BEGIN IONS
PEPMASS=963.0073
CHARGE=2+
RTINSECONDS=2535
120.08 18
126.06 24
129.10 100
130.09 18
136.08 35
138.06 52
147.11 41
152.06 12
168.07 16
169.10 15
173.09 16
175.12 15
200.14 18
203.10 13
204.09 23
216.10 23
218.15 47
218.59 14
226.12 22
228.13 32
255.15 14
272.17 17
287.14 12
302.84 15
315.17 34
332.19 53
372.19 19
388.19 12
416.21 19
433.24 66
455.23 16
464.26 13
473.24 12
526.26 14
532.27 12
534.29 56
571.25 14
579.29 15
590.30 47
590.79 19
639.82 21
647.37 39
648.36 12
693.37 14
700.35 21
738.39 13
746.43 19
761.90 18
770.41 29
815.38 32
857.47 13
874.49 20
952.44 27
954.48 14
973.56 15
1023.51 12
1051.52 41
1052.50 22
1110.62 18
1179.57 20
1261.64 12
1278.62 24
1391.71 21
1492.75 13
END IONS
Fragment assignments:
y1	147.11
y2	218.15
y3	332.19
y4	433.24
y5	534.29
y6	647.37
y7	746.43
y8	874.49
y9	973.56
y10	1110.62
b4	372.19
b5	473.24
b7	700.35
b8	815.38
b9	952.44
b10	1051.52
b10^2	526.26
b11	1179.57
b11^2	590.30
b12	1278.62
b12^2	639.82
b13	1391.71
b14	1492.75
y1-H2O	129.10
y1-NH3	130.09
y2-H2O	200.14
y3-NH3	315.17
y4-NH3	416.21
y8-NH3	857.47
b2-NH3	169.10
b5-H2O	455.23
b12-NH3	1261.64
b14-NH3^2	738.39
a10	1023.51
precursor-NH3^2	954.48
int(AT)	173.09
int(TT)	203.10
int(TN)	216.10
int(NL)	228.13
int(ATN)	287.14
int(HVQV)	464.26
Putative peptide: KGDATNLDHVQVLTTNAK
Conf.: high
Modifications: none | Share of listed intensity explained: 71% | Bond coverage: 13 of 17

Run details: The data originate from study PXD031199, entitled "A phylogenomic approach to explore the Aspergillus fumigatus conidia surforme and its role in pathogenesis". Sample conditions: material: conidial surface peptides (trypsin shaving); medium: potato dextrose agar. Cleaved with trypsin. Acquisition was done on Q Exactive HF.